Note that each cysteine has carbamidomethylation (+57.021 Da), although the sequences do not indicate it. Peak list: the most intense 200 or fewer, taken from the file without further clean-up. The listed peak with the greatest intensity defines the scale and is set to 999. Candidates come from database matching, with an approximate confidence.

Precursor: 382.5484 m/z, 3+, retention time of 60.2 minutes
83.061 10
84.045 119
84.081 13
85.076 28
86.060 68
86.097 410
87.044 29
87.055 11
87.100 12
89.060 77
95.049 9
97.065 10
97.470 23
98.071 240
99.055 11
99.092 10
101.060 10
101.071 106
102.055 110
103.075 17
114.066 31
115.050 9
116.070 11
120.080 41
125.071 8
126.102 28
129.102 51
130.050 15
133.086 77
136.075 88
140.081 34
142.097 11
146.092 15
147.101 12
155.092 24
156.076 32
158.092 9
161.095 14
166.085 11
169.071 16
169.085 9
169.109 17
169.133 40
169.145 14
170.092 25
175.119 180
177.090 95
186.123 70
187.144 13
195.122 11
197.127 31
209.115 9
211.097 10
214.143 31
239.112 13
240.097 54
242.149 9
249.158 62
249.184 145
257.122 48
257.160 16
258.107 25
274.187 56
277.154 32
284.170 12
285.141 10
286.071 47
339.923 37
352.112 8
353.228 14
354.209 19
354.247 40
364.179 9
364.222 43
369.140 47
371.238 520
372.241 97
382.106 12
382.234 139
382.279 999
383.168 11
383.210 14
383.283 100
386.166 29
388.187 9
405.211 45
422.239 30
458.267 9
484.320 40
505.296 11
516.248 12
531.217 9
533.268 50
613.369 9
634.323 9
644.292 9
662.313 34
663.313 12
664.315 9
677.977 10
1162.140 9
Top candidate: YLQQELPVR
Conf.: near certain
Not ruled out: -
Elemental formula: C52H84N14O15; Theoretical neutral mass: 1144.6241 Da; Mass error: -0.6 ppm; Bonds covered: 7 of 8; Protein match: Branched-chain alpha-ketoacid dehydrogenase kinase (BCKDK, O14874); Position in protein: 93-101; Organism: Homo sapiens; Observed mass: 1144.623 Da; Order not shown by the fragments: Y1-L2
Fragment assignments: 371.238: y3, 86.097: immonium L/I, 175.119: y1, 84.045: immonium E-18, 102.055: immonium E, 101.071: immonium Q, 372.241: y3 iso1, 136.075: immonium Y, 186.123: y3^2, 249.158: a2, 274.187: y2, 240.097: internal-QE-18, 533.268: b4, 257.122: internal-QQ, 405.211: b3, 484.320: y4, 169.133: internal-PV-28, 662.313: b5, 277.154: b2, 197.127: internal-PV, 386.166: internal-QQE, 258.107: internal-QE, 354.209: y3-17, 257.160: y2-17, 353.228: y3-18, 516.248: b4-17, 663.313: b5 iso1, 87.100: immonium L/I iso1, 613.369: y5, 388.187: b3-17, 242.149: internal-LQ, 158.092: y1-17, 664.315: b5 iso2

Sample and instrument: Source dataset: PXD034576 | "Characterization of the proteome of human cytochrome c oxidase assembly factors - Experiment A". Source species: Homo sapiens. Conditions of this sample: strain: HEK293T; material: cultured kidney cells. Cleavage enzyme: trypsin. Instrument used: LTQ Orbitrap.